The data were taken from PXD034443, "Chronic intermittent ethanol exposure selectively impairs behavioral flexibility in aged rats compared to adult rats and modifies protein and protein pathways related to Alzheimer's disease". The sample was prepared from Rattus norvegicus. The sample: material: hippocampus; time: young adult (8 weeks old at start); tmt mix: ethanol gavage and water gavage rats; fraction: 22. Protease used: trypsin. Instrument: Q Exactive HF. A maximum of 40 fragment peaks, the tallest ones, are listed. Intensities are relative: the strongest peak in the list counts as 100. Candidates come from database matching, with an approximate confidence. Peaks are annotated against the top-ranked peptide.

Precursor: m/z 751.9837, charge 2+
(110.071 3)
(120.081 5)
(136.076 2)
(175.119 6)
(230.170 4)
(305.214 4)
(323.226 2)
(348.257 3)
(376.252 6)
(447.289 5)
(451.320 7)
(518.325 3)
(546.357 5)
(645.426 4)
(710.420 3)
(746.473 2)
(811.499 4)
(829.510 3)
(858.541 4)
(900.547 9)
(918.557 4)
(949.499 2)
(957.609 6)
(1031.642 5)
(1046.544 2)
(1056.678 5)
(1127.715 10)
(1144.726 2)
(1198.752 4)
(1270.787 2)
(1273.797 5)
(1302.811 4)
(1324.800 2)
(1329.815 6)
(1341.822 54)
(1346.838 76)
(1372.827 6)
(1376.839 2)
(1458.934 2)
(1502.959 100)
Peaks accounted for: 175.119: y1+; 305.214: cleaved tag; 348.257: a1+; 376.252: b1+; 447.289: b2+; 546.357: b3+; 645.426: b4+; 746.473: b5+; 829.510: b6-H2O+; 858.541: y8+; 900.547: b7-H2O+; 918.557: b7+; 957.609: y9+; 1031.642: b8+; 1056.678: y10+; 1127.715: y11+; 1144.726: b9+; 1502.959: prec+
First choice: [+304.2071]-AAVVTTAILIAR [very strong, 99%]
Mods: a TMTpro tag on the N-terminus
Theoretical neutral mass: 1501.9517 Da
Matched intensity: 48%
Protein match: Glia-derived nexin (Serpine2, P07092)
Protein positions: 353-364
Neutral mass: 1501.953 Da
Order not fixed by the main ion series: T6-A7, I10-A11